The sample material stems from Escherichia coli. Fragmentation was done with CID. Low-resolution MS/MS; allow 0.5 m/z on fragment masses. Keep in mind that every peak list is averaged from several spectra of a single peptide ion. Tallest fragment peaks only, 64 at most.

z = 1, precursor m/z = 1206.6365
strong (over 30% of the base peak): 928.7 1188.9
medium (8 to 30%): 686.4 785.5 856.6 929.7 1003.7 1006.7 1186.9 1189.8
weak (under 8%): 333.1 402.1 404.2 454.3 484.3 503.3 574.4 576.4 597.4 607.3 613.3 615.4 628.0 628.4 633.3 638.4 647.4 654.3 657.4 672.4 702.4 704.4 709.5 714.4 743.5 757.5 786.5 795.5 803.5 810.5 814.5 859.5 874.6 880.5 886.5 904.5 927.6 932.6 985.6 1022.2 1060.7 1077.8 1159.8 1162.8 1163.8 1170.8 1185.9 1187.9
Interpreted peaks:
- y10, 1006.7
- b7-H2O, 686.4
- b8-H2O, 785.5
- b9-H2O, 856.6
- precursor-H2O, 1188.9
Proposed peptide: EAFATIAVAADK
Probability correct: 99%
Modifications: none | Explained intensity: 38% | Bond coverage: 1 of 11 | Protein match: Cytosol non-specific dipeptidase (pepD, P15288) | Location: 261-272